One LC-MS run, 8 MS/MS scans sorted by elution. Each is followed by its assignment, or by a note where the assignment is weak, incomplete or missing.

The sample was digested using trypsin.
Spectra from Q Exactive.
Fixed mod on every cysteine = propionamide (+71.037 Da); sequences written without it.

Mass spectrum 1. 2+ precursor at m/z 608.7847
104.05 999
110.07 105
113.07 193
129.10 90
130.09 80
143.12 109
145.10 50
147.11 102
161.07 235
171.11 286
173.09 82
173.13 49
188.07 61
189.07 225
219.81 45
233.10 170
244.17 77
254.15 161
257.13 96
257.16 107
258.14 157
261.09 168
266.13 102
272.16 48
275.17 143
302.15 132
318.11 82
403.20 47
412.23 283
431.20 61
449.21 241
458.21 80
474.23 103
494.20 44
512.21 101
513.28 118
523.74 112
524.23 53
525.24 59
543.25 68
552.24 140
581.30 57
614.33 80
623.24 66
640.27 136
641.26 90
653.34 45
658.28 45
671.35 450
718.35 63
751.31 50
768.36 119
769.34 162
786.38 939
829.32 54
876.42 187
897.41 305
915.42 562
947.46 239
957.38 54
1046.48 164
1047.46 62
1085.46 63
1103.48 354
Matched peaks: y1 (147.11) | y2 (275.17) | y3 (412.23) | y4 (513.28) | y5 (614.33) | y6 (671.35) | y7 (786.38) | y8 (915.42) | y8^2 (458.21) | y10 (1103.48) | y10^2 (552.24) | b2 (171.11) | b3 (302.15) | b4 (431.20) | y1-18 (129.10) | y1-17 (130.09) | y2-18 (257.16) | y2-17 (258.14) | y6-18 (653.34) | y7-18 (768.36) | y8-18 (897.41) | y8-18^2 (449.21) | y10-18 (1085.46) | a2 (143.12) | a4 (403.20) | internal-GM-28 (161.07) | internal-GM (189.07) | internal-ME-28 (233.10) | internal-ME (261.09) | internal-HQ (266.13) | internal-GME (318.11) | imm. M (104.05) | imm. H (110.07)
Possible identities:
1) LGMEN[Deamidated]GTTHQK 80%
2) IGMEN[Deamidated]GTTHQK 20%

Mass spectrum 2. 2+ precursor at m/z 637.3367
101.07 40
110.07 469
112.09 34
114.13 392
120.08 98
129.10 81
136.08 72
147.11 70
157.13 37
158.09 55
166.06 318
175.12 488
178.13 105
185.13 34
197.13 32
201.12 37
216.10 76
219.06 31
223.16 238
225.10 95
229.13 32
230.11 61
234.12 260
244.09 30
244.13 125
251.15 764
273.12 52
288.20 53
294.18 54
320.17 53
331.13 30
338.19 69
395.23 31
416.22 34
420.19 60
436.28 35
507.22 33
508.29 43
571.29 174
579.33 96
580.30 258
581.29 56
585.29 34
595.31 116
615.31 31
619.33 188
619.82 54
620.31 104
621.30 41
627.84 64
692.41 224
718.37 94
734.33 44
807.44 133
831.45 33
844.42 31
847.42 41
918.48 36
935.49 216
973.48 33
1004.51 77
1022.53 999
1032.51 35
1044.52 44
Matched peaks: y1 (175.12) | y4 (508.29) | y5 (579.33) | y6 (692.41) | y7 (807.44) | y8 (935.49) | y9 (1022.53) | y10^2 (580.30) | b2 (251.15) | b3 (338.19) | y1-17 (158.09) | y2-17 (229.13) | y8-17 (918.48) | y9-18 (1004.51) | y10-18^2 (571.29) | b3-18 (320.17) | a2 (223.16) | p-18^2 (627.84) | internal-IA-28 (157.13) | internal-IA (185.13) | internal-SQ (216.10) | internal-HS (225.10) | internal-QD (244.09) | internal-SQD (331.13) | imm. Q (101.07) | imm. H (110.07) | imm. R-17 (112.09) | imm. Y (136.08)
Possible identities:
1) LHSQDIAYVAR isolated at M+1 90%

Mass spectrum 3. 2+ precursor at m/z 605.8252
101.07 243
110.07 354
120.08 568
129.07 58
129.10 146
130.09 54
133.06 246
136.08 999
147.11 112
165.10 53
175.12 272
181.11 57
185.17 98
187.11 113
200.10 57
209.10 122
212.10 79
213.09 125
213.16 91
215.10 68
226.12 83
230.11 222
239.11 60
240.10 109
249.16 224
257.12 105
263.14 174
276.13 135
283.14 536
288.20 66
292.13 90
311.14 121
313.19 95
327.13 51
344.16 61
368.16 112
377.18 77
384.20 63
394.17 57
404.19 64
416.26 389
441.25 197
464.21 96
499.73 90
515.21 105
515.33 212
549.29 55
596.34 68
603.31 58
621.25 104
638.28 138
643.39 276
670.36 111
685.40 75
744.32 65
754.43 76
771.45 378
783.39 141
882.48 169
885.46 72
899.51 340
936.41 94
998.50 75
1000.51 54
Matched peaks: y1 (175.12) | y2 (288.20) | y4 (416.26) | y5 (515.33) | y6 (643.39) | y7 (771.45) | y8 (899.51) | b2 (311.14) | y7-17 (754.43) | y8-17 (882.48) | a2 (283.14) | internal-GA (129.07) | internal-QQ (257.12) | internal-YQ (292.13) | imm. Q (101.07) | imm. F (120.08) | imm. Y (136.08)
Possible identities:
1) FYQQQVGAIR isolated at M+1 99%

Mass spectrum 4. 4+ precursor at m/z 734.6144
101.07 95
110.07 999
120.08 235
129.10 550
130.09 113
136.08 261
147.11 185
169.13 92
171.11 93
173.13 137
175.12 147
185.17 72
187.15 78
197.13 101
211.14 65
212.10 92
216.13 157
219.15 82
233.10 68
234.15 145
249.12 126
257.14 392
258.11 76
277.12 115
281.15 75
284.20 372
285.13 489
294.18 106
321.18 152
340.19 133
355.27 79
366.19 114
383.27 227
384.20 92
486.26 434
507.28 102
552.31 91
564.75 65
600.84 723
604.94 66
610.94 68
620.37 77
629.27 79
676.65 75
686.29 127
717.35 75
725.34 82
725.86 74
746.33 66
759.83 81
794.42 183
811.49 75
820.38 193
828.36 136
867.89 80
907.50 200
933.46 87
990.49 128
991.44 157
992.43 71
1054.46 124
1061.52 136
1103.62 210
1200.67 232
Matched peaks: y1 (147.11) | y2 (234.15) | y3 (321.18) | y5 (507.28) | y6 (620.37) | y7 (794.42) | y8 (907.50) | y10 (1103.62) | y10^2 (552.31) | y11 (1200.67) | y11^2 (600.84) | b2 (285.13) | b3 (384.20) | b7 (828.36) | b8 (991.44) | b9^2 (564.75) | b10^2 (629.27) | b11^2 (686.29) | b12^2 (759.83) | b15^3 (610.94) | y1-18 (129.10) | y1-17 (130.09) | y2-18 (216.13) | b3-18 (366.19) | b18-18^2 (1061.52) | a2 (257.14) | internal-PV-28 (169.13) | internal-PV (197.13) | internal-PPV (294.18) | imm. H (110.07) | imm. F (120.08) | imm. Y (136.08)
Possible identities:
1) HFVNSNEYHENFSKPPVICLSVSSK isolated at M+2 99%

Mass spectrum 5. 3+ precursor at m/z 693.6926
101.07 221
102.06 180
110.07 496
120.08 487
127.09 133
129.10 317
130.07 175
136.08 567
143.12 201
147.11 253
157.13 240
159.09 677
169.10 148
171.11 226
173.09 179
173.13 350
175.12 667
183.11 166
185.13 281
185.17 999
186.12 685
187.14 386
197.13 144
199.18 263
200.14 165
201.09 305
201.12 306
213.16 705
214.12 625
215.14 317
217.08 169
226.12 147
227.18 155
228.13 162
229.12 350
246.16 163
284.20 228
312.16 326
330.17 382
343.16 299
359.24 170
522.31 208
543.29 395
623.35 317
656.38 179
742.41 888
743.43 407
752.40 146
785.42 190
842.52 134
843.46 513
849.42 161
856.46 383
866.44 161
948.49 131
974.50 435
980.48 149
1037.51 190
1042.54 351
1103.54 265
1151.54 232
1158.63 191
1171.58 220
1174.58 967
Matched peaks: y1 (175.12) | y2 (246.16) | y3 (359.24) | y4 (522.31) | y5 (623.35) | y6 (752.40) | y7 (866.44) | y8 (980.48) | y9 (1037.51) | y10 (1151.54) | b2 (229.12) | b3 (330.17) | y7-17 (849.42) | b3-18 (312.16) | a2 (201.12) | internal-LVA (284.20) | imm. E (102.06) | imm. Y (136.08)
Possible identities:
1) IDTLVANSLNGNNETYLAR isolated at M+1 98%

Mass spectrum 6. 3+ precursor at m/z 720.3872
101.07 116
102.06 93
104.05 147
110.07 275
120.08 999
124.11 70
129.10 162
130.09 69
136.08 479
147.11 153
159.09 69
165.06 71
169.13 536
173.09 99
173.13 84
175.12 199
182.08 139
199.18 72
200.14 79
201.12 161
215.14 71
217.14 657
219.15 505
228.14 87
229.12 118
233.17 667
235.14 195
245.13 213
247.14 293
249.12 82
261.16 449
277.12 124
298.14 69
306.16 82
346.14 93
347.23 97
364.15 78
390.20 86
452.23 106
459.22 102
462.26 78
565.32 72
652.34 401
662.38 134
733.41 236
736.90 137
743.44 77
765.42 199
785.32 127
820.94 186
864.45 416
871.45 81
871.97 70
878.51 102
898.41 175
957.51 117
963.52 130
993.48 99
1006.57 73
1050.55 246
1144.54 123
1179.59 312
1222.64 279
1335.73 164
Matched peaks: y1 (175.12) | y3 (452.23) | y4 (565.32) | y5 (652.34) | y6 (765.42) | y7 (878.51) | y8 (1006.57) | y10 (1222.64) | y11 (1335.73) | y12^2 (736.90) | y14^2 (820.94) | y17^2 (957.51) | b2 (245.13) | a2 (217.14) | internal-PAH (306.16) | imm. Q (101.07) | imm. E (102.06) | imm. M (104.05) | imm. H (110.07) | imm. Y (136.08)
Possible identities:
1) IMTATPAHLSEQLISLYNR isolated at M+1 99%

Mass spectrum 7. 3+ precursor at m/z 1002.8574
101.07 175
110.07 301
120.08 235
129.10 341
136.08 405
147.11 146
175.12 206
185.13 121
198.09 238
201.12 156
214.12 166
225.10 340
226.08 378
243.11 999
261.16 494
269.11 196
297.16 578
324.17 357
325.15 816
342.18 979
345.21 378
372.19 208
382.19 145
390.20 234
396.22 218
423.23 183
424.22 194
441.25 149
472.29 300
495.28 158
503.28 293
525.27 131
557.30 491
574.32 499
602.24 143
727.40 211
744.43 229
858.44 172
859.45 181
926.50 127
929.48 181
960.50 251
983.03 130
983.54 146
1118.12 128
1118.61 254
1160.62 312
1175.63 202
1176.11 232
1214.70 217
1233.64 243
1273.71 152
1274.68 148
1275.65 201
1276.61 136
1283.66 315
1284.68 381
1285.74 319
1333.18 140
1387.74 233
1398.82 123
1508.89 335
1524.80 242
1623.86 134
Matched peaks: y1 (147.11) | y2 (261.16) | y3 (390.20) | y4 (503.28) | y5 (574.32) | y7 (744.43) | y8 (859.45) | y9 (960.50) | y11 (1160.62) | y12 (1273.71) | y13 (1387.74) | y14 (1524.80) | y15 (1623.86) | y17^2 (926.50) | y18^2 (983.03) | y21^2 (1118.12) | y22^2 (1175.63) | y24^2 (1283.66) | y25^2 (1333.18) | b2 (243.11) | b3 (342.18) | b4 (441.25) | y1-18 (129.10) | y3-18 (372.19) | y5-17 (557.30) | y7-17 (727.40) | b2-18 (225.10) | b2-17 (226.08) | b3-18 (324.17) | b3-17 (325.15) | b4-18 (423.23) | b4-17 (424.22) | b5-17 (525.27) | a1 (101.07) | internal-AL (185.13) | internal-VT (201.12) | internal-NV (214.12) | imm. H (110.07)
Possible identities:
1) QNVVTDN[Deamidated]GNVILDVHNLSITDAVALENK 65%
2) QNVVTDNGN[Deamidated]VILDVHNLSITDAVALENK 30%

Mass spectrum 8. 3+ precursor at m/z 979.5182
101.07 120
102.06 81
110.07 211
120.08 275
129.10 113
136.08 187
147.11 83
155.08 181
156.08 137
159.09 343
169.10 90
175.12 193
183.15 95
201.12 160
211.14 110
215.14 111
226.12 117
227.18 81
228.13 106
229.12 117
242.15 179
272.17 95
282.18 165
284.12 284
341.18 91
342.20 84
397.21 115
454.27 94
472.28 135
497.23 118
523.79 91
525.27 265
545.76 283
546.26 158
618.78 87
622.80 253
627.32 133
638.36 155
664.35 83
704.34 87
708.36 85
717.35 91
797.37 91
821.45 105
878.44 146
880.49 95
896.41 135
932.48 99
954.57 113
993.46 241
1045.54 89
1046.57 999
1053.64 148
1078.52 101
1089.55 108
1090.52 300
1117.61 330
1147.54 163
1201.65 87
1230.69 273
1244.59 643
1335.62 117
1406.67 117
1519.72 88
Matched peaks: y1 (175.12) | y6 (708.36) | y7 (821.45) | y9 (1046.57) | y9^2 (523.79) | y10 (1117.61) | y11 (1230.69) | b13 (1335.62) | b14 (1406.67) | y8-17 (932.48) | b8-18 (717.35) | internal-PGA (226.12) | internal-LAP (282.18) | imm. Q (101.07) | imm. E (102.06) | imm. H (110.07) | imm. F (120.08) | imm. W (159.09)
Possible identities:
1) GLPGAAMHDPCTIAWLLAPQLFTGVER isolated at M+1 90%